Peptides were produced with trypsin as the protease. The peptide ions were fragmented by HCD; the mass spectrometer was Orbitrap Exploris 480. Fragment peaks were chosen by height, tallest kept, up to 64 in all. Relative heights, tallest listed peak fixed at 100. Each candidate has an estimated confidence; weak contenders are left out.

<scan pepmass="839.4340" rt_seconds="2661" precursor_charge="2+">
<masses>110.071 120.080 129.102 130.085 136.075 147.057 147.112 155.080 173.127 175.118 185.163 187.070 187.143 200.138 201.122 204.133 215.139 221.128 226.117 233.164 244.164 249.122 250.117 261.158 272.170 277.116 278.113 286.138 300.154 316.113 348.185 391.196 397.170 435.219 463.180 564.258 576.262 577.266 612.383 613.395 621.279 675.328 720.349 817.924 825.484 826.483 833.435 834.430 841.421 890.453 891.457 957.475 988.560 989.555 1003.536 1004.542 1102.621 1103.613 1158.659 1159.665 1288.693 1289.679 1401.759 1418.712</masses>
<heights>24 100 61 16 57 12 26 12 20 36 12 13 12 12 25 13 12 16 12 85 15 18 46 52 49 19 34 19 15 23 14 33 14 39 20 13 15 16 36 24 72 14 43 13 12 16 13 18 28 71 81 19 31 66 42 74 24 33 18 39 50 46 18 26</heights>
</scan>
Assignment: IFEGEVLGLVGESGSGK
Match confidence: 99%
Chemical formula: C74H120N18O26; Monoisotopic mass: 1676.8621 Da; Precursor error: -5.2 ppm; Order not fixed by the main ion series: I1-F2, E3-E5, G14-S15
Ions assigned:
mz,ion
147.112,y1
204.133,y2
348.185,y4
435.219,y5
564.258,y6
621.279,y7
720.349,y8
833.435,y9
890.453,y10
1003.536,y11
261.158,b2
576.262,b5
675.328,b6
129.102,y1-H2O
130.085,y1-NH3
233.164,a2
286.138,internal-GEV
316.113,internal-EGE
463.180,internal-FEGE
120.080,imm(F)
891.457,y10 M+1
Further peaks fit a co-eluting peptide: NYLEGIYNVPVAAVR (2+, m/z 839.45): y1 175.118, b2 278.113, b3 391.196, y6 612.383, y8 825.484, y11 1158.659